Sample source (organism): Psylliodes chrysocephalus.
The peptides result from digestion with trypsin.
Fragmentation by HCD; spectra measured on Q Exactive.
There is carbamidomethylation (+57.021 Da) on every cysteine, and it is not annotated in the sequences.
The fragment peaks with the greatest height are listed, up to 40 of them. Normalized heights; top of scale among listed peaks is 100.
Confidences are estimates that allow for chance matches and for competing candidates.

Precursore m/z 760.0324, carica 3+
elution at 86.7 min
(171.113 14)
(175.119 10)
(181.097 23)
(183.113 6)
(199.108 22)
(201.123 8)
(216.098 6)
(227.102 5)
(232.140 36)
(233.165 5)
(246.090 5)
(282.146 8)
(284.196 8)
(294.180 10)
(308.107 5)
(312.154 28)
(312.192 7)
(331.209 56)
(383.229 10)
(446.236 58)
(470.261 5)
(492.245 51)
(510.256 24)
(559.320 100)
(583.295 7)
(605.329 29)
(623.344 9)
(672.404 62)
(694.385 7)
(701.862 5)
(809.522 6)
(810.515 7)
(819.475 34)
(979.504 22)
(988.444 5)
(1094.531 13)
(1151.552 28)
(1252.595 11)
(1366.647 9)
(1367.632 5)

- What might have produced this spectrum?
  (-17.03)-QVTPTIASMNTGDCFILDVGR
Certainty: high
Other candidates: -

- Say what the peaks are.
  171.113 -> int. TP-CO; 175.119 -> y1; 181.097 -> int. TP-H2O; 183.113 -> a2; 199.108 -> int. TP; 201.123 -> int. VT; 216.098 -> int. NT; 232.140 -> y2; 246.090 -> int. MN; 294.180 -> int. PTI-H2O; 308.107 -> int. CF; 312.154 -> b3; 312.192 -> int. PTI; 331.209 -> y3; 383.229 -> int. PTIA; 446.236 -> y4; 470.261 -> int. PTIAS; 492.245 -> b5-H2O; 510.256 -> b5; 559.320 -> y5; 605.329 -> b6-H2O; 623.344 -> b6; 672.404 -> y6; 819.475 -> y7; 979.504 -> y8; 1094.531 -> y9; 1151.552 -> y10; 1252.595 -> y11; 1366.647 -> y12

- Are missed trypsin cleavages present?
  Missed sites: 0.

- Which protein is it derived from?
  Gelsolin-like domain-containing protein (PSYICH_LOCUS4368, A0A9P0G7W8), residues 208 to 228.